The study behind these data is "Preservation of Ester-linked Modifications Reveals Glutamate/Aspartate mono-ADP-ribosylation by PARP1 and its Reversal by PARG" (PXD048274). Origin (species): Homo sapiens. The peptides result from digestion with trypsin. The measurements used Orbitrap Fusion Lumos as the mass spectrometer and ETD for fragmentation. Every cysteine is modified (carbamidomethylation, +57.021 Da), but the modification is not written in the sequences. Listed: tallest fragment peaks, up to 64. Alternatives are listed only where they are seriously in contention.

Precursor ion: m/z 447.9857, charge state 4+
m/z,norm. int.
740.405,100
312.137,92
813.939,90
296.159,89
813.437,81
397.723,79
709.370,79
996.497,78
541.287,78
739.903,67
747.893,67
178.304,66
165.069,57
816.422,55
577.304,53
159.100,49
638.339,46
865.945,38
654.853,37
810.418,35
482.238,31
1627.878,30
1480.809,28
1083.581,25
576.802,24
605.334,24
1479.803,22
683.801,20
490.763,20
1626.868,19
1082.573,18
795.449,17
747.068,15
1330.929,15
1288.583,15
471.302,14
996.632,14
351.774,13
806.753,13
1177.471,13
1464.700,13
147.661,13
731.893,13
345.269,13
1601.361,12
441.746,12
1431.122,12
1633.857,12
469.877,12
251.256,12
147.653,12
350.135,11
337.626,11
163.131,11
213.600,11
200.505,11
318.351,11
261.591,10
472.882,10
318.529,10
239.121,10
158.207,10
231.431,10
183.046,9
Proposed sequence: M[+15.9949]FAPTKTWRRWHR (very high)
PTMs: oxidation on M1 | Calculated monoisotopic mass: 1787.9154 Da | Matched intensity: 71% | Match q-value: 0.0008 | Source protein: Large ribosomal subunit protein uL4 (RPL4, P36578) | Organism: Homo sapiens | Measured neutral mass: 1787.914 Da | Residues the ladder does not order: A3-T5
Labelled peaks: {"z1": 159.10, "c1": 165.07, "z2": 296.16, "c2": 312.14, "z5 2+": 397.72, "z3": 482.24, "z6 2+": 490.76, "z7 2+": 541.29, "c9 2+": 576.80, "z8 2+": 605.33, "z4": 638.34, "c10 2+": 654.85, "c6": 709.37, "z11 2+": 739.90, "z11 2+ isotope": 740.41, "c11 2+": 747.89, "z5+H": 795.45, "c7": 810.42, "z12 2+": 813.44, "z12 2+ isotope": 813.94, "c12 2+": 816.42, "c8": 996.50, "z7+H": 1082.57, "z11+H": 1479.80, "z11+H isotope": 1480.81, "z12+H": 1626.87, "z12+H isotope": 1627.88}